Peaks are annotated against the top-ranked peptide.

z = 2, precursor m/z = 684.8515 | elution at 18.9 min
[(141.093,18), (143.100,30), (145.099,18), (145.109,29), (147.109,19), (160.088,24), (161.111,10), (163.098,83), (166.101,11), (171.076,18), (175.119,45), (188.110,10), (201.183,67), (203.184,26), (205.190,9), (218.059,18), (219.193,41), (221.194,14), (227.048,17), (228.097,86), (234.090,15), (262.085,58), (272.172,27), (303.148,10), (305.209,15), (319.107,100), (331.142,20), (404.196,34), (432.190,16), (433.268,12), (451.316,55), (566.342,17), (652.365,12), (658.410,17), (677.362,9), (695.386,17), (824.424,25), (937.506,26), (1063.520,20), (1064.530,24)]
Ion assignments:
451.316 y1
566.342 y2
695.386 y3
824.424 y4
937.506 y5
262.085 b2
319.107 b3
432.190 b4
234.090 a2
404.196 a4
331.142 int. C[Carbamidomethyl]GI
305.209 intact tag
Ranked matches:
  TC[Carbamidomethyl]GIIEEDK[iTRAQ8plex] (prob. 0.99)
Molecular formula: C50[13C]7H97N14[15N]O21S
Precursor mass error: -1.8 ppm
Explained intensity: 35%
Backbone bonds with an ion: 7 of 8
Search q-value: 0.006
Protein match: Aldehyde-alcohol dehydrogenase (MAE_49340, B0JW13)
Location: 85-93
Species: Microcystis aeruginosa

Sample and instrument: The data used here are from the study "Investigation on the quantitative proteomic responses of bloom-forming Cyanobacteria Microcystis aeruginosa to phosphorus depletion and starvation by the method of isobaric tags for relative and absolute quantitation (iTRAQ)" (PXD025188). Biological source: Microcystis aeruginosa. The sample: strain: FACHB-905; material: cells; medium: BG-11 with varied phosphorus; time: 7 days; mixed conditions: phosphorus 5.4 mg/L (2 replicates), 0.054 mg/L (3 replicates), 0 mg/L (3 replicates); fraction: SCX fraction 5. The enzyme used for digestion was trypsin. Measured on Q Exactive HF (HCD).